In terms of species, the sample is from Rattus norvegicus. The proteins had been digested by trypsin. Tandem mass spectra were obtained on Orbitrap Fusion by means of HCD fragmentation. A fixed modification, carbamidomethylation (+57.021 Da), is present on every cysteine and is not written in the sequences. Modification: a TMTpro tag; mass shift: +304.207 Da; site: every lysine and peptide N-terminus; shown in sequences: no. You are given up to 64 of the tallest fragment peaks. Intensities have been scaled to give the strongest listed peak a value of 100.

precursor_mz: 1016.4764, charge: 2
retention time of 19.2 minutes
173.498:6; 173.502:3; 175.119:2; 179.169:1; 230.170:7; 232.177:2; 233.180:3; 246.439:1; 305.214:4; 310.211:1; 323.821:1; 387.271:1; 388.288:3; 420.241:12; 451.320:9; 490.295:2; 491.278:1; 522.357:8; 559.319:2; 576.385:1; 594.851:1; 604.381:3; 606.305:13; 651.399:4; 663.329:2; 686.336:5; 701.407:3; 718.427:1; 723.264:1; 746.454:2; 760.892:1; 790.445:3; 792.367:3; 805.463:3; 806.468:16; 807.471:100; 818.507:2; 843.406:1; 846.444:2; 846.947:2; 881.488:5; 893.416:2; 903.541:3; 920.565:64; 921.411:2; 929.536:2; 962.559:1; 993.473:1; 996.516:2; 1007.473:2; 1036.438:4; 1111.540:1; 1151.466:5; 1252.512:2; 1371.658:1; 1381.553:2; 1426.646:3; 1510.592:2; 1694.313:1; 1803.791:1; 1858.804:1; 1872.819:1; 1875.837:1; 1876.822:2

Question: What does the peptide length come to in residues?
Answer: It contains 13 residues.

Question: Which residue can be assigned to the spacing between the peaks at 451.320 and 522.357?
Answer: The match is alanine (A): gap 71.037, residue mass 71.037.

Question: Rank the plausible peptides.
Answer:
1) DADGEEDDTEEAK, very high, 99%

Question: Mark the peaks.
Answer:
intact tag 305.214
b1 420.241
y1 451.320
b2 491.278
y2 522.357
b3 606.305
y3 651.399
b4 663.329
b5 792.367
y5 881.488
a6 893.416
b6 921.411
y6 996.516
precursor-H2O++ 1007.473
b7 1036.438
y7 1111.540
b8 1151.466
b9 1252.512
b10 1381.553
y10 1426.646
b11 1510.592

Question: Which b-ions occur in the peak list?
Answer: b1, b2, b3, b4, b5, b6, b7, b8, b9, b10 and b11.

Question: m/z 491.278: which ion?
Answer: At m/z 491.278: b2, corresponding to the first 2 residues (DA), charge 1+.